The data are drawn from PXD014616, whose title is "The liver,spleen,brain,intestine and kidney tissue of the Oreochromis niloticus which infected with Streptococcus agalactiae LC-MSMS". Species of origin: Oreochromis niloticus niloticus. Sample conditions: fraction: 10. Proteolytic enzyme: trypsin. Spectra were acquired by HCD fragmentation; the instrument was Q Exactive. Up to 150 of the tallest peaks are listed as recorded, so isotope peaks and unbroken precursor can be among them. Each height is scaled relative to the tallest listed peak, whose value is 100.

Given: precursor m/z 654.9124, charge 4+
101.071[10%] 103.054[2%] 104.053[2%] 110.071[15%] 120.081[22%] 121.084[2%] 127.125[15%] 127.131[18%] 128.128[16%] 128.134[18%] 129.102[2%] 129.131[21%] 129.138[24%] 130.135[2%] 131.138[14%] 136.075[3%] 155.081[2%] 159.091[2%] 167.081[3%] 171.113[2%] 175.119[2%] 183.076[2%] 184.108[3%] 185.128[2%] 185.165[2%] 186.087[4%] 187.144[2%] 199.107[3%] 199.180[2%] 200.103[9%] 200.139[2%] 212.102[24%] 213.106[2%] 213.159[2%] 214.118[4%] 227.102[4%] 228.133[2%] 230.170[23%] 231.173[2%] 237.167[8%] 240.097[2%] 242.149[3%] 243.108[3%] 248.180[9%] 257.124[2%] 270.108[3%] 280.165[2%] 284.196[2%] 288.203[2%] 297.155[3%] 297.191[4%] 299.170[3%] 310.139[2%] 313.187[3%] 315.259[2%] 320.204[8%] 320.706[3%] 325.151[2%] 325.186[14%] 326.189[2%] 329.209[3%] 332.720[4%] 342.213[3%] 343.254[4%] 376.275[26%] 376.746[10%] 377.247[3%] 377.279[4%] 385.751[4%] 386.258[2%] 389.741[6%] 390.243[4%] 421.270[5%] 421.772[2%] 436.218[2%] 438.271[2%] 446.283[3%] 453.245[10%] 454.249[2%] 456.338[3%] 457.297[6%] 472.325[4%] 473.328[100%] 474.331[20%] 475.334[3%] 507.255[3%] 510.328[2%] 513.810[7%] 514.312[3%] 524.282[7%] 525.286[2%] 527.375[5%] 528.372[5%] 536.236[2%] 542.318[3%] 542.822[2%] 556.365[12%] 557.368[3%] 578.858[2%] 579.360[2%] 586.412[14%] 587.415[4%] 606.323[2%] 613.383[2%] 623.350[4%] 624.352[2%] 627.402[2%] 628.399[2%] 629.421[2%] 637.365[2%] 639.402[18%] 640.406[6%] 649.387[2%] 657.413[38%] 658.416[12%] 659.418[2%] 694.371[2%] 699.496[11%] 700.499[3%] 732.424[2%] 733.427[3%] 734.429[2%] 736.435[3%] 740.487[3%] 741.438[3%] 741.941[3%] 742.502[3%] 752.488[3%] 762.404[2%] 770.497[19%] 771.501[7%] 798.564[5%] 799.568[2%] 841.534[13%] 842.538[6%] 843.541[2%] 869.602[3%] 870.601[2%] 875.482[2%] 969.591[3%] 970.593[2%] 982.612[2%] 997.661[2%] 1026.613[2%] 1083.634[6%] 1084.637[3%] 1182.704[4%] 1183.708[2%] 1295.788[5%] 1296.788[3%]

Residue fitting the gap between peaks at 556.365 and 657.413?
The distance between the peaks is 101.048, which fits the residue mass of threonine (T), 101.048.

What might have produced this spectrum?
[TMT6plex]-LGGVTIAQGGVLPNIQAVLLPK[TMT6plex] (99%)

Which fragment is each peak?
101.071 -> immonium Q, 127.125 -> reporter, 127.131 -> reporter, 128.128 -> reporter, 128.134 -> reporter, 129.131 -> reporter, 129.138 -> reporter, 130.135 -> reporter, 131.138 -> reporter, 171.113 -> int AV, 184.108 -> int PN-CO, 185.128 -> int IA, 185.165 -> int VL-CO, 186.087 -> int QG, 200.103 -> int AQ, 200.139 -> int NI-CO, 212.102 -> int PN, 213.106 -> int PN 13C, 213.159 -> int VL, 214.118 -> int GGV, 228.133 -> int NI, 230.170 -> intact tag, 231.173 -> intact tag 13C, 237.167 -> y2++, 242.149 -> int IQ, 243.108 -> int QGG, 257.124 -> int AQG, 284.196 -> int AVL, 299.170 -> int QAV, 313.187 -> int IAQ, 315.259 -> a1, 325.186 -> int LPN, 326.189 -> int LPN 13C, 343.254 -> b1, 376.275 -> y1, 377.279 -> y1 13C, 438.271 -> int LPNI, 453.245 -> int PNIQ, 454.249 -> int PNIQ 13C, 457.297 -> b3, 473.328 -> y2, 474.331 -> y2 13C, 475.334 -> y2 13C2, 524.282 -> int PNIQA, 525.286 -> int PNIQA 13C, 528.372 -> a4, 556.365 -> b4, 557.368 -> b4 13C, 586.412 -> y3, 587.415 -> y3 13C, 623.350 -> int PNIQAV, 624.352 -> int PNIQAV 13C, 629.421 -> a5, 639.402 -> b5-H2O, 640.406 -> b5-H2O 13C, 657.413 -> b5, 658.416 -> b5 13C, 659.418 -> b5 13C2, 699.496 -> y4, 700.499 -> y4 13C, 742.502 -> a6, 752.488 -> b6-H2O, 770.497 -> b6, 771.501 -> b6 13C, 798.564 -> y5, 799.568 -> y5 13C, 841.534 -> b7, 842.538 -> b7 13C, 843.541 -> b7 13C2, 869.602 -> y6, 870.601 -> y6 13C, 969.591 -> b8, 970.593 -> b8 13C, 997.661 -> y7, 1026.613 -> b9, 1083.634 -> b10, 1084.637 -> b10 13C, 1182.704 -> b11, 1183.708 -> b11 13C, 1295.788 -> b12, 1296.788 -> b12 13C

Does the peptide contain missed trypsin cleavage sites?
Zero.

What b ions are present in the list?
b1, b3, b4, b5, b6, b7, b8, b9, b10, b11 and b12.

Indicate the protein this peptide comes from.
Histone H2B (I3K8S3), residues 219 to 240; the same sequence is also encoded elsewhere (other genes: 6).